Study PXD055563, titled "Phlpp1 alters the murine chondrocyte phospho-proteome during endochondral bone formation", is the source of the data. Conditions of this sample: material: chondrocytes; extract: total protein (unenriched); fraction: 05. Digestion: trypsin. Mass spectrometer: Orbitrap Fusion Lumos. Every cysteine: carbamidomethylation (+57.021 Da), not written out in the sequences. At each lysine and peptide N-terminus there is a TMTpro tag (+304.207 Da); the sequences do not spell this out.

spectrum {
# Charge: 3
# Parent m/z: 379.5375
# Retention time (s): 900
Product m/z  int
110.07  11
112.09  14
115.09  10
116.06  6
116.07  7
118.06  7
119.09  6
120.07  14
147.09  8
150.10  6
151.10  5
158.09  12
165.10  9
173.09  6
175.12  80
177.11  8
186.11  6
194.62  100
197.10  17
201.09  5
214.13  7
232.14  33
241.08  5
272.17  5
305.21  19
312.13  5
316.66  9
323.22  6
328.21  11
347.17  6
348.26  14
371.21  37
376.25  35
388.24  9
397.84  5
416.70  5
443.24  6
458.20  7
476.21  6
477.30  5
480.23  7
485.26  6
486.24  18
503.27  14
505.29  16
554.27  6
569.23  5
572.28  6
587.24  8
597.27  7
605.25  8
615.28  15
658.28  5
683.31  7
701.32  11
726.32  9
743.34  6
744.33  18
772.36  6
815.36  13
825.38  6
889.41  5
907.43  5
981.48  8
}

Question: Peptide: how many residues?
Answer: Its length is 7 residues.

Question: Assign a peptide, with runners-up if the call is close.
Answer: AEEDGRR
Estimated confidence: confident, 99%
Other candidates: none close

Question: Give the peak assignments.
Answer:
  112.09 imm(R-NH3)
  158.09 y1-NH3
  175.12 y1
  186.11 y3-NH3++
  194.62 y3++
  214.13 internal-GR
  305.21 intact tag
  316.66 y5++
  348.26 a1
  371.21 y3-NH3
  376.25 b1
  388.24 y3
  458.20 internal-EDGR
  477.30 a2
  485.26 y4-H2O
  486.24 y4-NH3
  503.27 y4
  505.29 b2
  615.28 y5-NH3
  743.34 y6-H2O
  744.33 y6-NH3

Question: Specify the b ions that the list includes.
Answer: b1 and b2.

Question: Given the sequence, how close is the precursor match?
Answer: Error in ppm: 0.0 (calculated m/z 379.5375).